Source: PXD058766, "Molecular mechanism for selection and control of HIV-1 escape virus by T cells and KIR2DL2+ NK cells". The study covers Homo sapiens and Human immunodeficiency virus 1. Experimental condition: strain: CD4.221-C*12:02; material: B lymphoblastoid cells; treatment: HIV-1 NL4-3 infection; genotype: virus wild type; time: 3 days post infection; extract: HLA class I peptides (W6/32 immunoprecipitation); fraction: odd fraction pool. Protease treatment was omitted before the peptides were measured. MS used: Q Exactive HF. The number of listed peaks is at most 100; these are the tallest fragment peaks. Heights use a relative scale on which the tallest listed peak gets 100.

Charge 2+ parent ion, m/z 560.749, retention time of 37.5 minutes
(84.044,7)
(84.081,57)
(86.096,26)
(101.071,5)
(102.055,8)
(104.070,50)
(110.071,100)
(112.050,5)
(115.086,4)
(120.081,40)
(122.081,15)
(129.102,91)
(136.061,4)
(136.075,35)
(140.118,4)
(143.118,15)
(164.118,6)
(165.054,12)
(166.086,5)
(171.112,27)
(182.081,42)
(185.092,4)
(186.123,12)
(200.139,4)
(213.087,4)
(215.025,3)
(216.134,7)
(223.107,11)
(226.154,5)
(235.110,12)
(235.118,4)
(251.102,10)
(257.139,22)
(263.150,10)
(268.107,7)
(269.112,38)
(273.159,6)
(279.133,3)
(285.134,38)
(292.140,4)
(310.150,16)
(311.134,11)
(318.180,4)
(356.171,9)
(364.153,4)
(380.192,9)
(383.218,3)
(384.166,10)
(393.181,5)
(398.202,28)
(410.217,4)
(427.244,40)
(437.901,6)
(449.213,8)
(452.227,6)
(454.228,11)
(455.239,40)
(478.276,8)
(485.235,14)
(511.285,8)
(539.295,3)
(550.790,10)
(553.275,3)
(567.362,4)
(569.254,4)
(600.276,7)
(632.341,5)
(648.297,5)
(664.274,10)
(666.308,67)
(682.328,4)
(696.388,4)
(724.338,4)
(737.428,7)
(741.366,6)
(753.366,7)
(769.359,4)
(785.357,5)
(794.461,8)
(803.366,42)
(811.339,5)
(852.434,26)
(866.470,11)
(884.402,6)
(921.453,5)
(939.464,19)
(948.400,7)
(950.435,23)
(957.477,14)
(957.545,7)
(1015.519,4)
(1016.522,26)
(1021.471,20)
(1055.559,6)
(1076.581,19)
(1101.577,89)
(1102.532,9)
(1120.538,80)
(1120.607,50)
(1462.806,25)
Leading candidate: TAHFPYM[Oxidation]TH, 0.40; alternatively other, 0.60
Precursor neutral mass: 1119.483 Da
Fragment ions:
- y5, 664.274
- y6, 811.339
- y7, 948.400
- b3, 310.150
- y5-CH4SO, 600.276
- y7-CH4SO, 884.402
- b3-H2O, 292.140
- imm. H, 110.071
- imm. F, 120.081
- imm. Y, 136.075
Probably co-isolated: VAFHPDGKSY [z=2] - b2 171.112, y1 182.081, y2 269.112, b3 318.180, y4 454.228, b4 455.239, y5 569.254, y6 666.308, b7 724.338, y7 803.366, b8 852.434, b9 939.464, y8 950.435, y9 1021.471